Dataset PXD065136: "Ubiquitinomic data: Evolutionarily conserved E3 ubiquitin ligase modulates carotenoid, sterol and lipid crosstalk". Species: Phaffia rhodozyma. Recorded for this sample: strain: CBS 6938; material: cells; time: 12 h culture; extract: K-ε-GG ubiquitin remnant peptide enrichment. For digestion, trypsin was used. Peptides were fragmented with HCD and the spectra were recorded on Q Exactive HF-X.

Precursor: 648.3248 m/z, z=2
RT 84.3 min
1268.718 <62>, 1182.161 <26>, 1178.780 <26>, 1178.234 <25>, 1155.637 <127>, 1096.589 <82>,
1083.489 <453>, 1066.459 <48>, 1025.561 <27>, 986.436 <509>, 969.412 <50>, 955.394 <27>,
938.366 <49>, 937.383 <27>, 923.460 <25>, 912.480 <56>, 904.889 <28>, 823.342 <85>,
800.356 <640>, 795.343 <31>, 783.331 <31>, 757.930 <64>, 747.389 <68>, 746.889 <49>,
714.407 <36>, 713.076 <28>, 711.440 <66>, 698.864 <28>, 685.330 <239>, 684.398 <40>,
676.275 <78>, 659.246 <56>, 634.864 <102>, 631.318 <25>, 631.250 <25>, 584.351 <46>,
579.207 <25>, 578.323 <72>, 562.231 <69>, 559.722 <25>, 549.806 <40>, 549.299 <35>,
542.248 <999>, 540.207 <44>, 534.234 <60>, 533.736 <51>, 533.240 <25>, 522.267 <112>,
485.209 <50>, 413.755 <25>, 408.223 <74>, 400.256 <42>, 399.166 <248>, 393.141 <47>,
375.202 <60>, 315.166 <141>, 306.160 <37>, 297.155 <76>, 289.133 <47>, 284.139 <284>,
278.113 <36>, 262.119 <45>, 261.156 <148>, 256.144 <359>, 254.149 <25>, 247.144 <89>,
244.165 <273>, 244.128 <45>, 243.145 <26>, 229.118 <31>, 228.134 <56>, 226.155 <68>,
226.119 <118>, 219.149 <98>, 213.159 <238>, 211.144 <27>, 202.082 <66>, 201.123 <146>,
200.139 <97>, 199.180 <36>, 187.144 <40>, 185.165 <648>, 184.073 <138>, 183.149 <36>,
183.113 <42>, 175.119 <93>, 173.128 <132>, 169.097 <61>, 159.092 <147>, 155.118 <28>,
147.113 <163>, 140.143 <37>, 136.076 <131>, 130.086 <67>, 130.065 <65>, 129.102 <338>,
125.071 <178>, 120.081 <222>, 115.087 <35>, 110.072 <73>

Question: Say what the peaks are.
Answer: 147.113 (y1 +K) | 261.156 (y2 +N) | 408.223 (y3 +F) | 522.267 (y4 +N) | 685.330 (y5 +Y) | 800.356 (y6 +D) | 986.436 (y7 +W) | 1083.489 (y8 +P) | 542.248 (y8++) | 213.159 (b2 +VL) | 129.102 (y1-H2O) | 130.086 (y1-NH3) | 243.145 (y2-H2O) | 244.128 (y2-NH3) | 783.331 (y6-NH3) | 969.412 (y7-NH3) | 485.209 (y7-NH3++) | 1066.459 (y8-NH3) | 533.240 (y8-H2O++) | 533.736 (y8-NH3++) | 185.165 (a2) | 183.149 (int. LP-CO) | 211.144 (int. LP) | 256.144 (int. PW-CO) | 262.119 (int. NF) | 278.113 (int. YN) | 284.139 (int. PW) | 393.141 (int. DYN) | 399.166 (int. PWD) | 540.207 (int. DYNF) | 562.231 (int. PWDY) | 676.275 (int. PWDYN) | 823.342 (int. PWDYNF) | 120.081 (F immonium) | 136.076 (Y immonium) | 159.092 (W immonium) | 534.234 (y8-NH3++ isotope)

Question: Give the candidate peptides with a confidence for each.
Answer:
1) VLPWDYNFNK, very strong, 99%